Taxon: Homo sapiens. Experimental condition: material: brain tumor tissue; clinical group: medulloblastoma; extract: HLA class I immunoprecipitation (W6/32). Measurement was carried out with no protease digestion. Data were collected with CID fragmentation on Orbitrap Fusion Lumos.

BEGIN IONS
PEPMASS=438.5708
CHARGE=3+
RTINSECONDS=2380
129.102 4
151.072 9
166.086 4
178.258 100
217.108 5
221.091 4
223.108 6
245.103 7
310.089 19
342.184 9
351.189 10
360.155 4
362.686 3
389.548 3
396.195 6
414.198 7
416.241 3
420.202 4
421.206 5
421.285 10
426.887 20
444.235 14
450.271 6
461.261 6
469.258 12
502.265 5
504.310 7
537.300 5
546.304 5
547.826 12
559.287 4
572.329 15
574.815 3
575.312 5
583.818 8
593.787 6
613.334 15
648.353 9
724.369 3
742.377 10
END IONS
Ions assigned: y1 +F (166.086), y2 +G (223.108), y4 +KV (450.271), y5 +Y (613.334), y6 +E (742.377), b3 +RTW (444.235), b4 +K (572.329), b5^2 +E (351.189), b8^2 +YKV (546.304), b9^2 +G (574.815), y6-18 (724.369), y6-18^2 (362.686), b5-18^2 (342.184), b8-18^2 (537.300), a3 (416.241), KEY internal (421.206)
ID: RTWKEYKVGF [0.99]
Calculated mass: 1312.6928 Da; Precursor error: -1.7 ppm; Share of listed intensity explained: 30%; Source protein: Angiopoietin-2 (ANGPT2, O15123); Position in protein: 337-346; Organism: Homo sapiens; Neutral mass: 1312.691 Da; Residues whose order the peaks leave open: R1-W3, K7-V8